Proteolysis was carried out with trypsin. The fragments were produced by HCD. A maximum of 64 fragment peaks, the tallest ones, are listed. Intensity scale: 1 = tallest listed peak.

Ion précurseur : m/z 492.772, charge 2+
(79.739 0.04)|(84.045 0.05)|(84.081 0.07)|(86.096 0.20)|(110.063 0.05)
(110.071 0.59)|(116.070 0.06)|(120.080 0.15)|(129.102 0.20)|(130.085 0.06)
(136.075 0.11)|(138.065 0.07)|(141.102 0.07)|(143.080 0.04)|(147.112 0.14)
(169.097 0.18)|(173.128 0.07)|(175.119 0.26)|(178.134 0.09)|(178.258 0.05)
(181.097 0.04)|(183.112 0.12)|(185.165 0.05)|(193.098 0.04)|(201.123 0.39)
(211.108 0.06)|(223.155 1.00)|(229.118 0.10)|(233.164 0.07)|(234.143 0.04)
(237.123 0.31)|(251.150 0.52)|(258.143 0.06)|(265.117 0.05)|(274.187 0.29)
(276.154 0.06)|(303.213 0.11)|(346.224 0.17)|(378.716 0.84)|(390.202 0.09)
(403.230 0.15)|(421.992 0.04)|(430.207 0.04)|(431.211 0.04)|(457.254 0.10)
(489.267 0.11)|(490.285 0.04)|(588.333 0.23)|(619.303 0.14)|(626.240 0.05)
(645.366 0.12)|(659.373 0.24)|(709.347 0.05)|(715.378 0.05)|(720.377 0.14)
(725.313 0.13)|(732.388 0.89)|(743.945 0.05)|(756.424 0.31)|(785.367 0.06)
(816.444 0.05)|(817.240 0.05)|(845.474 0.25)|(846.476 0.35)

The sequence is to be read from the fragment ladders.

The 2+ precursor at m/z 492.772 corresponds to a neutral mass of 983.529 Da.

y series, reading in from the C-terminus, initial value water plus a proton (19.018):
y1 147.112: +128.094 = K
y2 276.154: +129.042 = E
y3 390.202: +114.048 = N
y4 489.267: +99.065 = V
y5 588.333: +99.066 = V
y6 659.373: +71.040 = A
y7 756.424: +97.051 = P
Beyond the last y ion, up to the whole peptide (MH+): 228.11 = a mass that would fit D + L/I, or E + V, or M + P

Together the steps give (228.11 Da)PAVVNEK, with each open stretch written as its mass.

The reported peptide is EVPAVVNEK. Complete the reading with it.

The gap of 228.11 is EV, calculated 228.111.
Total: 983.529 Da calculated, 983.529 Da from the precursor.

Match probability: 99%
Labelled peaks: imm. E-H2O 84.045; imm. K-NH3 84.081; y1-H2O 129.102; y1-NH3 130.085; y1 147.112; a2 201.123; b2-H2O 211.108; b2 229.118; y2-H2O 258.143; y2 276.154; y7(2+) 378.716; y3 390.202; y4 489.267; y5 588.333; y6 659.373; y7 756.424
Likely interfering peptide: HILTDEVR/2 at m/z 491.77, with y1 175.119; b2 251.150; y2 274.187; y3 403.230; y5 619.303; b6 709.347; y6 732.388; y7 845.474